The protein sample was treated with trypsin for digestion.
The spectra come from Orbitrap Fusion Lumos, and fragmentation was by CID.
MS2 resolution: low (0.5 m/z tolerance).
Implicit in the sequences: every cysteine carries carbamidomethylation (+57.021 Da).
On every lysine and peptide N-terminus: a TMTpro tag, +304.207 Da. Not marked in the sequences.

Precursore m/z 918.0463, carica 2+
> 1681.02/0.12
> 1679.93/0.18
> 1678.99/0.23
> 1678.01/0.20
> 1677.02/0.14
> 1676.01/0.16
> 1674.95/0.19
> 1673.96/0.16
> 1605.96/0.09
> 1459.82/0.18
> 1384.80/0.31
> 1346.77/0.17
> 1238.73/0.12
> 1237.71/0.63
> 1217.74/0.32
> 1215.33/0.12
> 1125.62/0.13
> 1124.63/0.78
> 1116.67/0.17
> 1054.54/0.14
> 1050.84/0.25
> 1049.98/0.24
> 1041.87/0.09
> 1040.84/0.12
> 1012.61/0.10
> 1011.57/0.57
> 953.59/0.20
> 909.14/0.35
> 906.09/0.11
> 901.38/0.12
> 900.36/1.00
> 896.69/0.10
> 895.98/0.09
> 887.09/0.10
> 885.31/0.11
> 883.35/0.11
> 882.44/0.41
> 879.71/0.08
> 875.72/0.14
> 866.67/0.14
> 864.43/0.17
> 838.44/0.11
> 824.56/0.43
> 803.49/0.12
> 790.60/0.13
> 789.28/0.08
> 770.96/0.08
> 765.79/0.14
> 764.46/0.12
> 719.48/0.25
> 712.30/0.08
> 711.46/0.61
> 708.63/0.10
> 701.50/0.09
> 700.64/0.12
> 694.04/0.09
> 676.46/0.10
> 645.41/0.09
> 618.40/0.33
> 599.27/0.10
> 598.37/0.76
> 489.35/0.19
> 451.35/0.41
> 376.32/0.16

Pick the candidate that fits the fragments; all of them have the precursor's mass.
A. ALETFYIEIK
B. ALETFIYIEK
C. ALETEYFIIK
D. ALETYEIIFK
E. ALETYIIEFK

ALETYEIIFK, listed as D.

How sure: near certain
Assigned peaks: b1 (376.32), y1 (451.35), b2 (489.35), y2 (598.37), y2 iso1 (599.27), b3 (618.40), y3 (711.46), y3 iso1 (712.30), b4 (719.48), y4 (824.56), b5-H2O (864.43), b5 (882.44), b5 iso1 (883.35), precursor-H2O++ (909.14), y5 (953.59), b6 (1011.57), b6 iso1 (1012.61), y6 (1116.67), b7 (1124.63), b7 iso1 (1125.62), y7 (1217.74), b8 (1237.71), b8 iso1 (1238.73), y8 (1346.77), b9 (1384.80), y9 (1459.82)